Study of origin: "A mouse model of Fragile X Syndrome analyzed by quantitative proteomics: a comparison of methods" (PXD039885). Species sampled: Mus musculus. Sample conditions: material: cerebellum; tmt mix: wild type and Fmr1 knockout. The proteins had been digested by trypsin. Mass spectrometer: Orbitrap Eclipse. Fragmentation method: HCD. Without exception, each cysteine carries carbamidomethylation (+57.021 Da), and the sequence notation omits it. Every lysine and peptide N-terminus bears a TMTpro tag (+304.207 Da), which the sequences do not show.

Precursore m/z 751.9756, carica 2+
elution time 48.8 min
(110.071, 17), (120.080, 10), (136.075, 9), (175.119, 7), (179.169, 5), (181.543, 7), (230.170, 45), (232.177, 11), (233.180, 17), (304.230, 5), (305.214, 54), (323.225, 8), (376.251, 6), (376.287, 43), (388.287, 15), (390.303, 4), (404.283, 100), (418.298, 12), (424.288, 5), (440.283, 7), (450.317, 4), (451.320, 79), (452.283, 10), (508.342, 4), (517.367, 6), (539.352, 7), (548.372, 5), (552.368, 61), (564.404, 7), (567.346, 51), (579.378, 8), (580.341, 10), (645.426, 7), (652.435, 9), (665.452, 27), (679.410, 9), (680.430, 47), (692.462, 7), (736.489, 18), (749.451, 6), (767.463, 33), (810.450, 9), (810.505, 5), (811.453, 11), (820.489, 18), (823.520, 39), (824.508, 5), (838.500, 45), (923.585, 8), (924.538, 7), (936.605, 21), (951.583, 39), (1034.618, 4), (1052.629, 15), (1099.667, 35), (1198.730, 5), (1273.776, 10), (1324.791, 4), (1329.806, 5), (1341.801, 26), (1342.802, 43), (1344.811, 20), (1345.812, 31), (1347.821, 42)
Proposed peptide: VYLSAITK
Chance of being right: 99%
Mods: only the fixed ones; Precursor mass error: +0.1 ppm; Cleavages seen: 7 of 7; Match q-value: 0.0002; Observed mass: 1501.937 Da; Stretches of unproven order: none
Fragment ions: 136.08 [imm Y], 305.21 [tag ion], 376.29 [a1], 404.28 [b1], 451.32 [y1], 539.35 [a2], 552.37 [y2], 567.35 [b2], 652.44 [a3], 665.45 [y3], 680.43 [b3], 736.49 [y4], 749.45 [b4-18], 767.46 [b4], 810.51 [a5], 820.49 [b5-18], 823.52 [y5], 838.50 [b5], 923.59 [a6], 936.61 [y6], 951.58 [b6], 1034.62 [b7-18], 1052.63 [b7], 1099.67 [y7]